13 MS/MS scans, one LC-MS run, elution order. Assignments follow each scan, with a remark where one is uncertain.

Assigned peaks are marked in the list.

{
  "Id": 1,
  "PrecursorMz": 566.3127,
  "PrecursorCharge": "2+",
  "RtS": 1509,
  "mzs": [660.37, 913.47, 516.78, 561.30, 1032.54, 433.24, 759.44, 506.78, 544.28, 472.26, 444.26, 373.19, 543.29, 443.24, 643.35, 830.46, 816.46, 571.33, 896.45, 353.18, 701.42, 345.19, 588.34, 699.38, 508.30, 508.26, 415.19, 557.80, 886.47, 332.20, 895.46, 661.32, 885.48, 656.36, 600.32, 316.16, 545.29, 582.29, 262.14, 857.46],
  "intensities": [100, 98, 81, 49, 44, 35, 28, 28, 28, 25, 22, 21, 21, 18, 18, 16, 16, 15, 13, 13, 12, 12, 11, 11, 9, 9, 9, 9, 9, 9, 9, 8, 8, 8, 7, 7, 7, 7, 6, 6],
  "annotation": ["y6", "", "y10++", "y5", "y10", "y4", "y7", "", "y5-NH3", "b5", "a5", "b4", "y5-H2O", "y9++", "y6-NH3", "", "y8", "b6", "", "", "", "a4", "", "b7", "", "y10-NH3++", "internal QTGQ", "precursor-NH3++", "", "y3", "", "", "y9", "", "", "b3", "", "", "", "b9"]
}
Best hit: VFS(-18.01)GVVQTGQK - high
Cleavages seen: 9 of 10
Precursor neutral mass: 1130.611 Da

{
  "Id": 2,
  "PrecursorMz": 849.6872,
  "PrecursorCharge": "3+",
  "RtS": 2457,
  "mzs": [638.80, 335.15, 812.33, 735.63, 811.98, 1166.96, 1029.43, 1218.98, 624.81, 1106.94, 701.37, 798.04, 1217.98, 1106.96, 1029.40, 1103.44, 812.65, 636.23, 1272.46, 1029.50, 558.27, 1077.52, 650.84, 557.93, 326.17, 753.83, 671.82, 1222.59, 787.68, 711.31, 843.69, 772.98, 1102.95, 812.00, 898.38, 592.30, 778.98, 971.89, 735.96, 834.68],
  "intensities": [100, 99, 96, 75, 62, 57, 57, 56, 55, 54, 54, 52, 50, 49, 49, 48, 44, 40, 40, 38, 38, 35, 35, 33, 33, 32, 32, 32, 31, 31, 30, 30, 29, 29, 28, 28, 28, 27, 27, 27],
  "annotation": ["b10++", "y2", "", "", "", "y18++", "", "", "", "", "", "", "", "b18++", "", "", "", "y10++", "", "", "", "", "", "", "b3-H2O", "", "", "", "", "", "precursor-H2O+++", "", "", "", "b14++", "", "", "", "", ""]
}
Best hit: ITEFDGK(+57.02)QYHPDC(+57.02)FAC(+57.02)ADC(+57.02)R - very low; or ITEFDGKQYH(+57.02)PDC(+57.02)FAC(+57.02)ADC(+57.02)R - very low
These differ only in where the modification sits.
Precursor neutral mass: 2546.040 Da

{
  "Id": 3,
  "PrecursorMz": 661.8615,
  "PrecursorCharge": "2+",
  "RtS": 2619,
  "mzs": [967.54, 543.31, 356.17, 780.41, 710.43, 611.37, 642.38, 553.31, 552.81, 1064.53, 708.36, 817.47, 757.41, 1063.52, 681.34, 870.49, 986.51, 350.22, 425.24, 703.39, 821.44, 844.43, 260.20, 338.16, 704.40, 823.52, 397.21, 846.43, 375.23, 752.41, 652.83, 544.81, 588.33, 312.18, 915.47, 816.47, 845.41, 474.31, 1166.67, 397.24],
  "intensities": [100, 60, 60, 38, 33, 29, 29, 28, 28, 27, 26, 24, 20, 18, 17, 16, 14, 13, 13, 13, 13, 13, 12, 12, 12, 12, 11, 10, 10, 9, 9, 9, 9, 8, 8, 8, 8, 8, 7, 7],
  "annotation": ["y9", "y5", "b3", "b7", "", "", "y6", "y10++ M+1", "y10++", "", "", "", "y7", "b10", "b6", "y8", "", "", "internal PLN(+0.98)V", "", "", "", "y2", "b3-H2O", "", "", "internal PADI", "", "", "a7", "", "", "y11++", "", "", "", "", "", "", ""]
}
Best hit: FAHPLN(+0.98)VPADIK - very high
Cleavages seen: 8 of 11
Precursor neutral mass: 1321.708 Da

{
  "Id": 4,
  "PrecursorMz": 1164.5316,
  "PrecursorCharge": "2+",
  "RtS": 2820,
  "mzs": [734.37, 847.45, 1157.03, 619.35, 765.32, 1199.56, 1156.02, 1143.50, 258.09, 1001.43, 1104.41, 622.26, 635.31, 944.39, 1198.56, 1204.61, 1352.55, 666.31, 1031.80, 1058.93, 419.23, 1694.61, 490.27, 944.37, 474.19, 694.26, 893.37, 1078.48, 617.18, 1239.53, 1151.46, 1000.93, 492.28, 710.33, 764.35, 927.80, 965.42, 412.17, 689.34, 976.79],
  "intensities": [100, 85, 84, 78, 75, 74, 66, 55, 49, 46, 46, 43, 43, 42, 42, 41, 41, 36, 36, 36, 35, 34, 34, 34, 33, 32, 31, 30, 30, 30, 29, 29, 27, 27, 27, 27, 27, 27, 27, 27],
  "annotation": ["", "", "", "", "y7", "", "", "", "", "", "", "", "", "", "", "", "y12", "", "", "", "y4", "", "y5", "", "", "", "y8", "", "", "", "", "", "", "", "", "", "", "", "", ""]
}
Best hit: IVDKC(+57.02)DIEDIC(+57.02)AQC(+57.02)DAASNK as its M+3 isotope - moderate; or MASSGAESTANTDQKDDTRTNK - very low
Another sequence also explains some of the peaks.
Precursor neutral mass: 2327.049 Da (M+3 peak)

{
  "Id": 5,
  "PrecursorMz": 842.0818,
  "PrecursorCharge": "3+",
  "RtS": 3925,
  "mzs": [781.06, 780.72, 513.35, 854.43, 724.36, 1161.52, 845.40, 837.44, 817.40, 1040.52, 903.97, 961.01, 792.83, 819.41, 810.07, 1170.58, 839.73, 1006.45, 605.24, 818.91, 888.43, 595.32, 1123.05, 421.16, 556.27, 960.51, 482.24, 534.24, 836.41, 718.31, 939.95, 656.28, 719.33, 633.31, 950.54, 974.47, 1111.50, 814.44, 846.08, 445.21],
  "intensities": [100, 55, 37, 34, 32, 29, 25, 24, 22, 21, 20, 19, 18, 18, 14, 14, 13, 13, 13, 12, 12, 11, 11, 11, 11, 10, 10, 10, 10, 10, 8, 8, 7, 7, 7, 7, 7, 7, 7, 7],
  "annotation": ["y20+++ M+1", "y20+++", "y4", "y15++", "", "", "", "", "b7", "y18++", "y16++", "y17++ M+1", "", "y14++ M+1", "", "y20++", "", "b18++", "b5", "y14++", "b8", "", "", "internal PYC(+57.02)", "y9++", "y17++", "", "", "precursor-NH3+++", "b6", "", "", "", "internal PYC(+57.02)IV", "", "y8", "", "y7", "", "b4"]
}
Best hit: PSPYC(+57.02)IVAPDTVIHC(+57.02)EGDPIKR - very high
Cleavages seen: 10 of 21
Precursor neutral mass: 2523.224 Da
Cleavage: one end was not made by the enzyme

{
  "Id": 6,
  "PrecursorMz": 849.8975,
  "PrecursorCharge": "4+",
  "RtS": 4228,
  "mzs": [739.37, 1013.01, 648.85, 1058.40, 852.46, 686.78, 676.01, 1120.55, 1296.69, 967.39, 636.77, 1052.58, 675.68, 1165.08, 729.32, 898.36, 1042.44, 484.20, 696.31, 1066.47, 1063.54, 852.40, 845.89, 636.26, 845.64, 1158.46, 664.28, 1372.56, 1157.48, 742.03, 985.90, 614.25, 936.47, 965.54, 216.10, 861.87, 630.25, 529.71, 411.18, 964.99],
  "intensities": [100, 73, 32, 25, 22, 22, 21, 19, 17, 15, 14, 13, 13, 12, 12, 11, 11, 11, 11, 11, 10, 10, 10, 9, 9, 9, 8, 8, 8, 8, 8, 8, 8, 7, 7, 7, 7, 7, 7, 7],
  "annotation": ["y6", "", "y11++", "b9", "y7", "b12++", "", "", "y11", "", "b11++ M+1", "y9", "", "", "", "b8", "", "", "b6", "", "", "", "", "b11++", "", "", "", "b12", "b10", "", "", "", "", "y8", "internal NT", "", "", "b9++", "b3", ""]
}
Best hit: IHC(+57.02)VADSDC(+57.02)VNTPGDIAC(+57.02)LPFSIIPQHTEK as its M+2 isotope - high
Cleavages seen: 12 of 29
Precursor neutral mass: 3395.561 Da (M+2 peak)

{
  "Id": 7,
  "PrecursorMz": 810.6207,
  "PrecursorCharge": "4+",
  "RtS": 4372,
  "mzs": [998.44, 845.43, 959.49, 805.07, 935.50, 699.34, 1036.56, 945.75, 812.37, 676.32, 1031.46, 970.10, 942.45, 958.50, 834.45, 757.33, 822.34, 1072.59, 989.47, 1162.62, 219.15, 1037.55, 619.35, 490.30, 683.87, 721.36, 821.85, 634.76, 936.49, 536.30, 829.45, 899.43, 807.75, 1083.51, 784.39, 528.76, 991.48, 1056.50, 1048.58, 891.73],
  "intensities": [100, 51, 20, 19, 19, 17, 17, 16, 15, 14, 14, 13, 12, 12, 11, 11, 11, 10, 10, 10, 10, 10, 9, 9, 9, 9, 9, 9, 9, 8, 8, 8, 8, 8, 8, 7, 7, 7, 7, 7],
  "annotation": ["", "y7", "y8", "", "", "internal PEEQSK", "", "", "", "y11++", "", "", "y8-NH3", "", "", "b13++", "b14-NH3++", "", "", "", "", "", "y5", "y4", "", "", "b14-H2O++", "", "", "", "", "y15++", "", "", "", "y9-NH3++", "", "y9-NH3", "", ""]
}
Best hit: (+27.99)-FVSSYEDARTEEAFVEFMNNPEEQSKK - very low; or FVS(+27.99)SYEDARTEEAFVEFMNNPEEQSKK - very low; or FVSS(+27.99)YEDARTEEAFVEFMNNPEEQSKK - very low
These differ only in where the modification sits.
Precursor neutral mass: 3238.454 Da

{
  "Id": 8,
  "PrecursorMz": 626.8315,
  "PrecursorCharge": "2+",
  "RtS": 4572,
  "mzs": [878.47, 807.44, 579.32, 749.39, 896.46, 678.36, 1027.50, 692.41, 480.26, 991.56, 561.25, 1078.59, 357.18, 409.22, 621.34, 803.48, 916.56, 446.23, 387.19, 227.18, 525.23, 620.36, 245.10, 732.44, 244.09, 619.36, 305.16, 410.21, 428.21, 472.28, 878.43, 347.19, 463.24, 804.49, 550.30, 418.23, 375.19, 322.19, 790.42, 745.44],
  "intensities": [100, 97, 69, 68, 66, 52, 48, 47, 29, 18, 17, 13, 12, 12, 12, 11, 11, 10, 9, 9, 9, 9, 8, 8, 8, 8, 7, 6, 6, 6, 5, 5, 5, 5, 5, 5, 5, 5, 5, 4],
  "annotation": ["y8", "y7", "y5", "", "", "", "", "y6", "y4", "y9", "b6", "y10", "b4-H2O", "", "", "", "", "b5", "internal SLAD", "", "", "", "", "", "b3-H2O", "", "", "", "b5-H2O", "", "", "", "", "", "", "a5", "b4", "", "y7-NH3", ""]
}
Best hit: SSSLADIVAS(+27.99)FK - high
Cleavages seen: 7 of 11
Precursor neutral mass: 1251.648 Da

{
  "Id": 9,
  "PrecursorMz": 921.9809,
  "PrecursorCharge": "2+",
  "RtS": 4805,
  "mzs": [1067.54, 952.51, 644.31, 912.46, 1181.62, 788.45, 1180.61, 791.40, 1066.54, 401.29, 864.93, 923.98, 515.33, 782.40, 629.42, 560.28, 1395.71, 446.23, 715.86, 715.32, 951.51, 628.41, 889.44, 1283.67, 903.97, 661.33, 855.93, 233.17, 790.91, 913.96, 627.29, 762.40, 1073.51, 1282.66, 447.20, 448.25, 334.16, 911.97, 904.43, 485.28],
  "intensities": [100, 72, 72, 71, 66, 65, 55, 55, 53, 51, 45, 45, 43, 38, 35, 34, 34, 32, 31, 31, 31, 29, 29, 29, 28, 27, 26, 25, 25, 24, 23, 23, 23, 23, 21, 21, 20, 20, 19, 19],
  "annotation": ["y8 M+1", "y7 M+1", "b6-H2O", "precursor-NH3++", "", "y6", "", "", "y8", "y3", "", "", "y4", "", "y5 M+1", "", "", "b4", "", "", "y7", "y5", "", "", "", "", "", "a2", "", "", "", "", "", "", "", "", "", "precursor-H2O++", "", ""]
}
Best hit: IFGQDTLDYC(+57.02)LNLIR as its M+2 isotope - high
Cleavages seen: 7 of 14
Precursor neutral mass: 1841.947 Da (M+2 peak)

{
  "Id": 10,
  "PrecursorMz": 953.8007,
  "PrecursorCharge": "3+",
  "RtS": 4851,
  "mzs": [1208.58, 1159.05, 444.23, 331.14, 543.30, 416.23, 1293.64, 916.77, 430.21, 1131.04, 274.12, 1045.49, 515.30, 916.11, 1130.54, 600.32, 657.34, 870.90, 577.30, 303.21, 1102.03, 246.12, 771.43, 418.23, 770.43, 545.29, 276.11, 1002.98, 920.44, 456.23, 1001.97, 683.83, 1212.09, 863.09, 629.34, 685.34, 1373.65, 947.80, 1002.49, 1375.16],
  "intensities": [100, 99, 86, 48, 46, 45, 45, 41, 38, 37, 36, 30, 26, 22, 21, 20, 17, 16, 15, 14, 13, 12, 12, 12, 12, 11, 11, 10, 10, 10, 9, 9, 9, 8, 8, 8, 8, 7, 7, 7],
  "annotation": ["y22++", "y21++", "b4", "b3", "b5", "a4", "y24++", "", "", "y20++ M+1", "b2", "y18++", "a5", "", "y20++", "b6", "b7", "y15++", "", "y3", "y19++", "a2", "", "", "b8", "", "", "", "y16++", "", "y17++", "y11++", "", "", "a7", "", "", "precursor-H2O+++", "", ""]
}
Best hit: VC(+71.04)GIVGGLSYVSTADYYNQMNHLVGK - low
Precursor neutral mass: 2858.380 Da

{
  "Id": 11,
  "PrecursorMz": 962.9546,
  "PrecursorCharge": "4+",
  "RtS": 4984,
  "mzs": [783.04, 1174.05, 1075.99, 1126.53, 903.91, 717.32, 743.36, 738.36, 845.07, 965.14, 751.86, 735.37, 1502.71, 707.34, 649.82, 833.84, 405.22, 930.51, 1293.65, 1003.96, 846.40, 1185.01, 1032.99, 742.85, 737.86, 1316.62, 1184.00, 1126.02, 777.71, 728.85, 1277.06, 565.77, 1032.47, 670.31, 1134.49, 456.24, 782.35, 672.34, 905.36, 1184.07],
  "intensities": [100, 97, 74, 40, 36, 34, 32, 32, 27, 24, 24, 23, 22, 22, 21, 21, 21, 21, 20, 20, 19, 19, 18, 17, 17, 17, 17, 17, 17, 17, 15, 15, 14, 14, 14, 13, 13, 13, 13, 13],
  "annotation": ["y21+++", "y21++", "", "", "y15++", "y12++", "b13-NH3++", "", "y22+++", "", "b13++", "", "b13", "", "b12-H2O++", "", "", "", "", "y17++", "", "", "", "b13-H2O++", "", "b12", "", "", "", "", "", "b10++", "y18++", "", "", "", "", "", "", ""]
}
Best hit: LQDYGFHAPTVSWP(+15.99)VAGSLMIEPT(+27.99)ESEDKSELDR - very low; or LQDYGFHAPTVSWPVAGSLM(+15.99)IEPTESEDKS(+27.99)ELDR - very low; or LQDYGFHAPTVSWPVAGSLM(+15.99)IEPTES(+27.99)EDKSELDR - very low; or LQDYGFHAPTVSWPVAGSLM(+15.99)IEPT(+27.99)ESEDKSELDR - very low
These differ only in where the modification sits.
Precursor neutral mass: 3847.789 Da

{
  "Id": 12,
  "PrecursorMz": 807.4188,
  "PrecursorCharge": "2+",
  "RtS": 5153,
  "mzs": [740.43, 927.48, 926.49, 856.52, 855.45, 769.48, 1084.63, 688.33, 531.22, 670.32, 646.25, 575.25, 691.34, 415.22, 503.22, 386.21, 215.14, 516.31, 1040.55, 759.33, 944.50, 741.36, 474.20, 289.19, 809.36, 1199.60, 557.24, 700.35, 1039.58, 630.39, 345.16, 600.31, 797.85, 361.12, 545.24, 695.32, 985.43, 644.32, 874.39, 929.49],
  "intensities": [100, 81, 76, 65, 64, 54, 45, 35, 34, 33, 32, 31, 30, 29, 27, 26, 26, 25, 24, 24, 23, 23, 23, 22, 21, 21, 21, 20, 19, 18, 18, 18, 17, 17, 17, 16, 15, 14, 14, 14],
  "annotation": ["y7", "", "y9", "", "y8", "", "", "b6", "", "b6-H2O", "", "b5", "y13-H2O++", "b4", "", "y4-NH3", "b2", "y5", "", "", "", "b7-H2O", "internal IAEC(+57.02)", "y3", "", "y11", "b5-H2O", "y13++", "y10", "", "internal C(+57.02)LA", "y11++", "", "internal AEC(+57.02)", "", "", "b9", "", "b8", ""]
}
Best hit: TIAEC(+57.02)LADE(-18.01)LINAAK - high
Cleavages seen: 9 of 14
Precursor neutral mass: 1612.823 Da

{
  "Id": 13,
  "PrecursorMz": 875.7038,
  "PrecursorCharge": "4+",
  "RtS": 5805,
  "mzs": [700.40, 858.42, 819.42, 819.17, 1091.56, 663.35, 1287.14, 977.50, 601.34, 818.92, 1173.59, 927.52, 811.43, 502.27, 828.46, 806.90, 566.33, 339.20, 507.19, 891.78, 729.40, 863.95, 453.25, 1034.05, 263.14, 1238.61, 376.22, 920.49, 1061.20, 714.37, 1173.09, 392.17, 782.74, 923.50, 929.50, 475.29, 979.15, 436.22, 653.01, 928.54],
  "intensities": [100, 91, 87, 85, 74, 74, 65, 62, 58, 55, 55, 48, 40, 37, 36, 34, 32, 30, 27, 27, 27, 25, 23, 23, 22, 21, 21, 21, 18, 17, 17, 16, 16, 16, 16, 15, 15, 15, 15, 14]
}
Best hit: no reliable match
Precursor neutral mass: 3498.786 Da

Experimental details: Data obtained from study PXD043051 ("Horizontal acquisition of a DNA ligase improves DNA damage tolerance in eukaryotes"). The sample originates from Adineta vaga. Soluble protein extraction by Dounce lysis, dialysis, FASP tryptic digestion, nanoUHPLC (C18 25 cm) on timsTOF Pro (Bruker) nanoLC-MS/MS. Recorded for this sample: material: whole animal soluble protein extract. Digestion of the proteins employed trypsin. Data acquired on timsTOF Pro.